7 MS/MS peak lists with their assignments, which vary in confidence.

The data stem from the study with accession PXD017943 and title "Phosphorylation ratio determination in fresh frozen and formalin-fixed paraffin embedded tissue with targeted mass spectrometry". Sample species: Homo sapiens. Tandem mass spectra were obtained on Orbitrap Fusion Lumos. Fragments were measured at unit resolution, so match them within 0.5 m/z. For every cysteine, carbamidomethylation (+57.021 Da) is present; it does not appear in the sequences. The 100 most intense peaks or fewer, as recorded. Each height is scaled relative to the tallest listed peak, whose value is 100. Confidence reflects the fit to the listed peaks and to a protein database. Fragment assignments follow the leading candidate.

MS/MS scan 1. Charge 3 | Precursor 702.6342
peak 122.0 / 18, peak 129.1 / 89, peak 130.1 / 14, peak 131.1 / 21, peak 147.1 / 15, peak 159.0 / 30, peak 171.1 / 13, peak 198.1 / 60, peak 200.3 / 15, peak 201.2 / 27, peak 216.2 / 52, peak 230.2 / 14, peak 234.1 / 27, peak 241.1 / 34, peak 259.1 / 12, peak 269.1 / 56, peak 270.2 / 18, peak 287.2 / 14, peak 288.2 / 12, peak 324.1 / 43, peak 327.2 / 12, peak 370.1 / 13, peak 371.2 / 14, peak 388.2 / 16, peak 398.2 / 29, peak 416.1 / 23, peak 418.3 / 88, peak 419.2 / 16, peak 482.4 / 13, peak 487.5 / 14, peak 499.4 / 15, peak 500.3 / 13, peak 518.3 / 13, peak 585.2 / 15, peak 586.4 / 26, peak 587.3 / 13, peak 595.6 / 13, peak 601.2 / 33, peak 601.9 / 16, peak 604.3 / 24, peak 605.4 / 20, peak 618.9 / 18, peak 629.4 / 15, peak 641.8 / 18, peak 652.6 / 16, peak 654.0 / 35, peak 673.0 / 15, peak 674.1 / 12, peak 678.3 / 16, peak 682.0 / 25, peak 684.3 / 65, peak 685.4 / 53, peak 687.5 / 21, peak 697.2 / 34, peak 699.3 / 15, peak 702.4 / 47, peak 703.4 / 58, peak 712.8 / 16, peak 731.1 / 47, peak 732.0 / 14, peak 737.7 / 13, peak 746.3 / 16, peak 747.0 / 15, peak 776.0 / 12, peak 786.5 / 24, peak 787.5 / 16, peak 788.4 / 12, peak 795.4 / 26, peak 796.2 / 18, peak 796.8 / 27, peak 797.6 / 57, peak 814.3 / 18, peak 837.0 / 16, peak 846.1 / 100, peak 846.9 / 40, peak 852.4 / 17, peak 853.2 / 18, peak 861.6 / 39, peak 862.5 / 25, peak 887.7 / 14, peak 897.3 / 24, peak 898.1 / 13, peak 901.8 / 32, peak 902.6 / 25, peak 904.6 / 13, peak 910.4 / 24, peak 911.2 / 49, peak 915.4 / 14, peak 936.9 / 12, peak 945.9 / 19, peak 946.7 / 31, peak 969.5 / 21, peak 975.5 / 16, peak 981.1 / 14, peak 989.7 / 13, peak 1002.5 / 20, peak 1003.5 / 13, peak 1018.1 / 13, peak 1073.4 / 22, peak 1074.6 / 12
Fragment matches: b2 at 129.1 | y1 at 147.1 | b3-H2O at 198.1 | b3 at 216.2 | y2 at 234.1 | b4 at 287.2 | b5 at 416.1 | y4 at 418.3 | y4 isotope at 419.2 | y5 at 585.2 | y11++ or y6-H3PO4 at 601.2 | y13++ at 687.5 | y6 at 699.3 | y14++ at 731.1 | y15++ at 795.4 | y7 at 814.3 | y16++ at 846.1 | y17-H3PO4++ at 861.6 | y17++ at 910.4 | y8 at 915.4 | b19++ or y18-H2O++ at 936.9 | y18++ at 945.9 | y19++ at 989.7 | y9 at 1002.5 | y9 isotope at 1003.5 | y20++ at 1018.1 | y10 at 1073.4 | y10 isotope at 1074.6
Peptide candidates:
* AGSAETESATKASTDNS[Phospho]PSSK - 95%
Mods: phosphorylation on S17
Precursor neutral mass: 2104.881 Da

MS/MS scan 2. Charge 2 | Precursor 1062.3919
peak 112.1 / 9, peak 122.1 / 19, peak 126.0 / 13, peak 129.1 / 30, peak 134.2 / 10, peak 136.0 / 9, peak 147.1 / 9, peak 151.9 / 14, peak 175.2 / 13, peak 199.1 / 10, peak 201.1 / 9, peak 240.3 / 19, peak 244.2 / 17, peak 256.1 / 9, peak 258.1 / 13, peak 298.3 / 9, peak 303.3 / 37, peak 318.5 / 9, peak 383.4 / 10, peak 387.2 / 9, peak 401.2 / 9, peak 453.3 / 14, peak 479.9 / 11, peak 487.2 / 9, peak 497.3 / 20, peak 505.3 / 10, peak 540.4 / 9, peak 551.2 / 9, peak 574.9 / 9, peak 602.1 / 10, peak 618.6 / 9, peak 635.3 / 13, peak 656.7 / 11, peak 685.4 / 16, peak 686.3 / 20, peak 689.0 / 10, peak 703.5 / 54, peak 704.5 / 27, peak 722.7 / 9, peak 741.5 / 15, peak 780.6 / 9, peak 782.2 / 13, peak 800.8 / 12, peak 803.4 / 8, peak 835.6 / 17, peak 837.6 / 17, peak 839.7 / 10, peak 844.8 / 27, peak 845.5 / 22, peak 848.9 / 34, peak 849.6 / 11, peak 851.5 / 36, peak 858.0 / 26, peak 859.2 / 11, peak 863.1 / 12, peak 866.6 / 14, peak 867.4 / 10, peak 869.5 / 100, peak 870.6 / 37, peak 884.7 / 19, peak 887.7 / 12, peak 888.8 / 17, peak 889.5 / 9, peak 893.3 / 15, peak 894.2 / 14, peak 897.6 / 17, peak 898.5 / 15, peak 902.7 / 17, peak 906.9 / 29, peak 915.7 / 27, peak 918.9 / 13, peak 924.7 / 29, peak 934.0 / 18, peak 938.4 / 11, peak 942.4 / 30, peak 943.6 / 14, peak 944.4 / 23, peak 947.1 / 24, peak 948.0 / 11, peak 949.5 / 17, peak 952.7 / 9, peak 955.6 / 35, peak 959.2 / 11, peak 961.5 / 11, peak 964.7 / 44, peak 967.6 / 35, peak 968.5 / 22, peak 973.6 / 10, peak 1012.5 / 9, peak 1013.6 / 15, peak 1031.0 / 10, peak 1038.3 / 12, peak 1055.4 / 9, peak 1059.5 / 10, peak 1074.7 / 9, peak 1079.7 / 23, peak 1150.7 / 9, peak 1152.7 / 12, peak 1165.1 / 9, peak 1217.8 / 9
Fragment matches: y1-H2O at 129.1 | y1 at 147.1 | y2 at 303.3 | y4 at 505.3 | y6 at 703.5 | y6 isotope at 704.5 | y8-H3PO4 at 869.5 | b7 at 947.1 | b7 isotope at 948.0 | y8 at 967.6 | y8 isotope at 968.5 | parent-H3PO4++ at 1013.6 | b9-H3PO4 at 1059.5 | y10-H3PO4 at 1079.7
Peptide candidates:
* T[Phospho]S[Phospho]SKESS[Phospho]PIPS[Phospho]PTSDRK - 25%
* T[Phospho]SS[Phospho]KESS[Phospho]PIPS[Phospho]PTSDRK - 20%
* TSS[Phospho]KES[Phospho]S[Phospho]PIPS[Phospho]PTSDRK - 15%
* TS[Phospho]S[Phospho]KESS[Phospho]PIPS[Phospho]PTSDRK - 10%
Precursor neutral mass: 2122.769 Da

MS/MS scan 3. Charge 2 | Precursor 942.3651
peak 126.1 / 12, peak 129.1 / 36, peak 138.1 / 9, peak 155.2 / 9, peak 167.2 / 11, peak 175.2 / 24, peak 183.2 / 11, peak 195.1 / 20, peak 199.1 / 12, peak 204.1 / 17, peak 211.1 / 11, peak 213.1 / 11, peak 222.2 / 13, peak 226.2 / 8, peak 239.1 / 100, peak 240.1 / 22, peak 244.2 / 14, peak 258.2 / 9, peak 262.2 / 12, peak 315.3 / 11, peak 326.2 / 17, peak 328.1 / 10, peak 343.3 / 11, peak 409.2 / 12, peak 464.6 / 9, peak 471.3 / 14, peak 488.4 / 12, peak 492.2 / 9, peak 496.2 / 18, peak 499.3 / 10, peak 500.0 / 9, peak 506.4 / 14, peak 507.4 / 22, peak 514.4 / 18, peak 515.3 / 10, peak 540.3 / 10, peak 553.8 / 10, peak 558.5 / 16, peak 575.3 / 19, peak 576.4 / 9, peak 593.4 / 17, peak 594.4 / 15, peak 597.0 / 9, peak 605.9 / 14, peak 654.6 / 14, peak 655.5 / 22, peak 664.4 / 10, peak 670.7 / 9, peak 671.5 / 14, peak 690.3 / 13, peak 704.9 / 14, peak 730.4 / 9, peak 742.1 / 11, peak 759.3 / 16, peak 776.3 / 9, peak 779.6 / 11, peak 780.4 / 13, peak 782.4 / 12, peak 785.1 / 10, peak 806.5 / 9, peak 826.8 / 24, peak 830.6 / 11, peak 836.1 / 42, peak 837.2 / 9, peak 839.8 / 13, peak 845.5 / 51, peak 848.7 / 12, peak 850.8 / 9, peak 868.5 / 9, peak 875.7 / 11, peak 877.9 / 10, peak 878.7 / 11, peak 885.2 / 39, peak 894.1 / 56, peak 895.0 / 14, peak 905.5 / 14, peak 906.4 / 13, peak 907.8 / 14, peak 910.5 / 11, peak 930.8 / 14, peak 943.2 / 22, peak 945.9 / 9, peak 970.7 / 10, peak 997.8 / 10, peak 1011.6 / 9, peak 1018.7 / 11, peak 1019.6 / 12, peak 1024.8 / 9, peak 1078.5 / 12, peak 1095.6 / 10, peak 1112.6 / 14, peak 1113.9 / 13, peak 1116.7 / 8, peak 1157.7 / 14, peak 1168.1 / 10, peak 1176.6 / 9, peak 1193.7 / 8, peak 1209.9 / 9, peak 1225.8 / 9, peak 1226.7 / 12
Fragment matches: y1 at 175.2 | a2 at 211.1 | b2 at 239.1 | y2-H2O at 244.2 | y2 at 262.2 | b3 at 326.2 | y3 or b4-H2O at 409.2 | b5-H2O at 496.2 | y4 at 506.4 | b5 at 514.4 | y5-H3PO4 at 575.3 | y5-H3PO4 isotope at 576.4 | y9-H3PO4 at 905.5 | y10 at 1116.7
Peptide candidates:
* THSTSSS[Phospho]LGSGES[Phospho]PFSR - 20%
* THSTSSS[Phospho]LGS[Phospho]GESPFSR - 15%
* THSTS[Phospho]SSLGSGES[Phospho]PFSR - 15%
* THSTSS[Phospho]SLGS[Phospho]GESPFSR - 10%
Precursor neutral mass: 1882.716 Da

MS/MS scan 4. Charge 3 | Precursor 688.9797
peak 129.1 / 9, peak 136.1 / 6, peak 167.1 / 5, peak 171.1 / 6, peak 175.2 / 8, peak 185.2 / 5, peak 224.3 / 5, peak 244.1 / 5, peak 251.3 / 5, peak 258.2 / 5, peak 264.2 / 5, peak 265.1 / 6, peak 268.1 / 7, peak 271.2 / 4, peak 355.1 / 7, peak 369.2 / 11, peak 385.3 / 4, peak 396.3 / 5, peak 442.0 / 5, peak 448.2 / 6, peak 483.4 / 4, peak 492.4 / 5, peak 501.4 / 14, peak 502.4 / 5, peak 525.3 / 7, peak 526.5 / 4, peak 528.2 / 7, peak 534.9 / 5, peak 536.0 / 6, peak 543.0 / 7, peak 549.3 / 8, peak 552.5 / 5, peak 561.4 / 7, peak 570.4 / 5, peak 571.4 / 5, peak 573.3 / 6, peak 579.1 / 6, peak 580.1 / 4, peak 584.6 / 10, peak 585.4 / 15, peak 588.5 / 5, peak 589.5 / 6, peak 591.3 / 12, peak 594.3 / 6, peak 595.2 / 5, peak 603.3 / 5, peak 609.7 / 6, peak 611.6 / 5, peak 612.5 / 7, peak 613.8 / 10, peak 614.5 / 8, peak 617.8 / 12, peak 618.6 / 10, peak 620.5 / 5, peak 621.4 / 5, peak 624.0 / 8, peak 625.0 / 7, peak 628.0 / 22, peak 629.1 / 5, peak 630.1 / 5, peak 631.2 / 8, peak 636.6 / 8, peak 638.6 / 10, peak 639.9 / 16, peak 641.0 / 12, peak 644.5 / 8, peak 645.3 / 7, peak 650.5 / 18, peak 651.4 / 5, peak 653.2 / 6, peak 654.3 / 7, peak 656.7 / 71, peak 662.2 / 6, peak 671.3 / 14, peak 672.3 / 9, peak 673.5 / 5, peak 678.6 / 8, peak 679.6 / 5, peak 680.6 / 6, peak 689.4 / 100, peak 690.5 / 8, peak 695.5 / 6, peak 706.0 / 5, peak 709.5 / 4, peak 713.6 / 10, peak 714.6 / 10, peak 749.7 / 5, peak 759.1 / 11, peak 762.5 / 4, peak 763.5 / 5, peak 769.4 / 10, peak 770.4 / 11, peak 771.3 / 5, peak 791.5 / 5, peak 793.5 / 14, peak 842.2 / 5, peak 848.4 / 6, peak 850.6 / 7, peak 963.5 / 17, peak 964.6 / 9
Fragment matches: b2-H3PO4 at 167.1 | y1 at 175.2 | b2 at 265.1 | b3-H3PO4 at 268.1 | b4-H3PO4 at 355.1 | y4 at 501.4 | y4 isotope at 502.4 | y9++ at 536.0 | y11++ at 628.0 | parent-H3PO4+++ at 656.7 | y6-H3PO4 at 671.3 | y12++ at 678.6 | y14++ at 763.5 | y6 at 769.4 | y16++ at 850.6
Peptide candidates:
* S[Phospho]PTSSVATPSSTIST[Phospho]PTKR - 65%
* S[Phospho]PTSSVATPSSTIS[Phospho]TPTKR - 15%
* SPT[Phospho]SSVATPSSTIST[Phospho]PTKR - 5%
Precursor neutral mass: 2063.917 Da

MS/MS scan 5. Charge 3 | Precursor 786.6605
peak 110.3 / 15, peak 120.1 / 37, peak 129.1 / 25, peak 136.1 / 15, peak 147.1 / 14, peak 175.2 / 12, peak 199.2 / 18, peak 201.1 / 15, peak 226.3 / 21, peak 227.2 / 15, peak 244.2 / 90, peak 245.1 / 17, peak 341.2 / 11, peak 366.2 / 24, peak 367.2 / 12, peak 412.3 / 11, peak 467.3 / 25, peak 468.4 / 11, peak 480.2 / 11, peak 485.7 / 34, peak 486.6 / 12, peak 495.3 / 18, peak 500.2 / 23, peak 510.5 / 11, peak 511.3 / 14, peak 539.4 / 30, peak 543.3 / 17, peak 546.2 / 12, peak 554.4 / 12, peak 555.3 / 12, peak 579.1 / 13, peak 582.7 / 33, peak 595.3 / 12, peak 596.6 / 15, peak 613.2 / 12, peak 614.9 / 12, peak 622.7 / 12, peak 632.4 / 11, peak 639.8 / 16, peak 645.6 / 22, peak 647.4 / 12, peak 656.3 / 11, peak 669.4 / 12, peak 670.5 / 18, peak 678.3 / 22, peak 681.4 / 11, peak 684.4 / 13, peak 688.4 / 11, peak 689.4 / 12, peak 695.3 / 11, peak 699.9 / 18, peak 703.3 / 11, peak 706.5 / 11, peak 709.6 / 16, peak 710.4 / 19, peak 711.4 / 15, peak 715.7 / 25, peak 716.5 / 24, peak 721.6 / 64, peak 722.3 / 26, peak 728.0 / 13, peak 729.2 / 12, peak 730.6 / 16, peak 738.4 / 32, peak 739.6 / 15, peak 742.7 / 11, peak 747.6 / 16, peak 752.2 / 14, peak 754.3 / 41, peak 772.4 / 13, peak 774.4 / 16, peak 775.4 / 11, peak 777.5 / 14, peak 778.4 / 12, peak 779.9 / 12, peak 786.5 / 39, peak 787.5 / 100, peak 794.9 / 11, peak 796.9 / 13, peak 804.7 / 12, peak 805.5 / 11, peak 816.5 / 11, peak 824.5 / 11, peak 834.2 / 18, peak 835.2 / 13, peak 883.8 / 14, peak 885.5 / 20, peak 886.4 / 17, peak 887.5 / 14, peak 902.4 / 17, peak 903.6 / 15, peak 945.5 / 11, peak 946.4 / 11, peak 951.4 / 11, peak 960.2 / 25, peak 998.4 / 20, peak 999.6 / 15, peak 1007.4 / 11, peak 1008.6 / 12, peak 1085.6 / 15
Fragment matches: imm(F) at 120.1 | y1-H2O at 129.1 | y1 at 147.1 | a2 at 201.1 | y2 at 244.2 | b3 at 366.2 | b4 at 495.3 | y10-H3PO4++ at 539.4 | b10-H3PO4++ at 543.3 | y5 at 595.3 | b6 at 669.4 | y6 at 710.4 | parent-H3PO4+++ at 754.3 | b9-H2O at 998.4 | b9-H2O isotope at 999.6 | b17++ at 1008.6
Peptide candidates:
* DLHESSFSLS[Phospho]GS[Phospho]QIDDHVPK - 90%
* DLHESSFS[Phospho]LSGS[Phospho]QIDDHVPK - 5%
Mods: phosphorylation on S10 and phosphorylation on S12
Precursor neutral mass: 2356.960 Da

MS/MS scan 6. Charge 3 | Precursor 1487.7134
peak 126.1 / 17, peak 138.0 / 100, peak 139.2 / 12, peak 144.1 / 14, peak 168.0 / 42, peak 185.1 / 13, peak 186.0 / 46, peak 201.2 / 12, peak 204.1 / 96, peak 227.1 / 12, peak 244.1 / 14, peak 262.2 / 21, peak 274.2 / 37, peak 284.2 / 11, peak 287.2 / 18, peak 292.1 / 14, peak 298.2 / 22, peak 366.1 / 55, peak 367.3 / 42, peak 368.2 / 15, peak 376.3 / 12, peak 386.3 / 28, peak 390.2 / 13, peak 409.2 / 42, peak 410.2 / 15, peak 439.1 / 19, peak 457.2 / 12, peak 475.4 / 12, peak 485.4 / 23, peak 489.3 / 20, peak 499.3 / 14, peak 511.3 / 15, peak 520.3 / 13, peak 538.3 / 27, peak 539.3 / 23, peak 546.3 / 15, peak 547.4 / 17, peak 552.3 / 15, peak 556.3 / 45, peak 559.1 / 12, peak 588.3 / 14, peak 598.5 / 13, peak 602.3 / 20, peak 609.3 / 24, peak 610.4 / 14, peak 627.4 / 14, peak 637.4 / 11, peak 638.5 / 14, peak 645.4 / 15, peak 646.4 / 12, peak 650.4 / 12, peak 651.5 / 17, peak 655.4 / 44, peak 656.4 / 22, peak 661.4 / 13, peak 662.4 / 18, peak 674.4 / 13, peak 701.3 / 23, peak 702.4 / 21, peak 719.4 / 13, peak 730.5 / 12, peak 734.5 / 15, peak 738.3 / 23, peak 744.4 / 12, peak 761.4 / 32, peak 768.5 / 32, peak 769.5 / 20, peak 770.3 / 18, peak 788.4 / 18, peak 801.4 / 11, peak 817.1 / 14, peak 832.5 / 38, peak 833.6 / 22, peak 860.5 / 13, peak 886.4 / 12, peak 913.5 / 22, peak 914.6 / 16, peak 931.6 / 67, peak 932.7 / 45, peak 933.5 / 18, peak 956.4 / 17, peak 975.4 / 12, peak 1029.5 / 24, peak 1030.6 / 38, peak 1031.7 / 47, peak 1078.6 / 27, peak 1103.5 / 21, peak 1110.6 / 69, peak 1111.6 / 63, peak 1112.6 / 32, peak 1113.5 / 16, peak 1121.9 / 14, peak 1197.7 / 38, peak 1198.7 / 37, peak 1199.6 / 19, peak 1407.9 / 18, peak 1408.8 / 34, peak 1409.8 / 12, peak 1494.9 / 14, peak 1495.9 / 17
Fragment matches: no assignments
Peptide candidates: unassigned
Precursor neutral mass: 4460.118 Da

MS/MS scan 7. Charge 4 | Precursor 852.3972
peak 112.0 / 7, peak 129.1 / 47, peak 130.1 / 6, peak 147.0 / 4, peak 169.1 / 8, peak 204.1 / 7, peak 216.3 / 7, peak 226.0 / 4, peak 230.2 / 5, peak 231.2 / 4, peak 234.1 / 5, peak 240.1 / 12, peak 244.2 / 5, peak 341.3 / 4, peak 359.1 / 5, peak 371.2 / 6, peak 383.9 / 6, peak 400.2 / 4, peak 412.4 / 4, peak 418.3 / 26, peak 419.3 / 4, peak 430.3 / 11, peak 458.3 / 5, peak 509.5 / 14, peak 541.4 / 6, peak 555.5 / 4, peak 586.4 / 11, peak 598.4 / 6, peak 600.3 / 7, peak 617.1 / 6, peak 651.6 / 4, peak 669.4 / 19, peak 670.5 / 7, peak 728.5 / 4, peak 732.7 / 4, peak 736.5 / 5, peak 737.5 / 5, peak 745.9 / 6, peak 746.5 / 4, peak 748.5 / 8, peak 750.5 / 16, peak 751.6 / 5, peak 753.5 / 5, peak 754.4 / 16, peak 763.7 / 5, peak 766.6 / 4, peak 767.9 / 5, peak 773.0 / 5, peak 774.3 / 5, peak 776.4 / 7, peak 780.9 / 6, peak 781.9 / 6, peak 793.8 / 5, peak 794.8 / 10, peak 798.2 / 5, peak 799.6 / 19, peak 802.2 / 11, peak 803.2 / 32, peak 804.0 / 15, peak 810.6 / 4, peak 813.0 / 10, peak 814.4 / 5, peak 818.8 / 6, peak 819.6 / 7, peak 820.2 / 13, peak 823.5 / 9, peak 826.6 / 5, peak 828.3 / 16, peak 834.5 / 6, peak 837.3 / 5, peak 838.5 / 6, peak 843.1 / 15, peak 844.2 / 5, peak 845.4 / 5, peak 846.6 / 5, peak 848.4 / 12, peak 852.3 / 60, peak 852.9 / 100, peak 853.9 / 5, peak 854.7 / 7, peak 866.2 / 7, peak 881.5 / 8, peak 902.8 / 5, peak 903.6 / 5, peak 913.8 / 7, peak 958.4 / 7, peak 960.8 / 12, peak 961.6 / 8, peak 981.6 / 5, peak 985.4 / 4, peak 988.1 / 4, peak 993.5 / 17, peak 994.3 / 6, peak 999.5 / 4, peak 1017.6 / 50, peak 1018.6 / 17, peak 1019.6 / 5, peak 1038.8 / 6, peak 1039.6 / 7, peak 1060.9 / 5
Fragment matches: y1-H2O at 129.1 | y1 at 147.0 | b2 at 230.2 | y2 at 234.1 | b3-H2O at 341.3 | b3 at 359.1 | b8++ at 383.9 | y4 at 418.3 | b4 at 430.3 | y11++ or b5-H2O at 509.5 | b6 at 598.4 | b7 at 669.4 | b7 isotope at 670.5 | b8-H2O or y23+++ at 748.5 | b8 at 766.6 | y8 at 776.4 | y17++ at 802.2 | parent-H3PO4++++ at 828.3 | y19++ at 866.2 | y30+++ or y31-H3PO4+++ at 960.8 | b21-H3PO4++ at 981.6 | y31+++ at 993.5 | y11 at 1017.6
Peptide candidates:
* KTEAPAAPAAQETKS[Phospho]DGAPASDSKPGSSEAAPSSK - 50%
* KTEAPAAPAAQET[Phospho]KSDGAPASDSKPGSSEAAPSSK - 45%
Precursor neutral mass: 3405.560 Da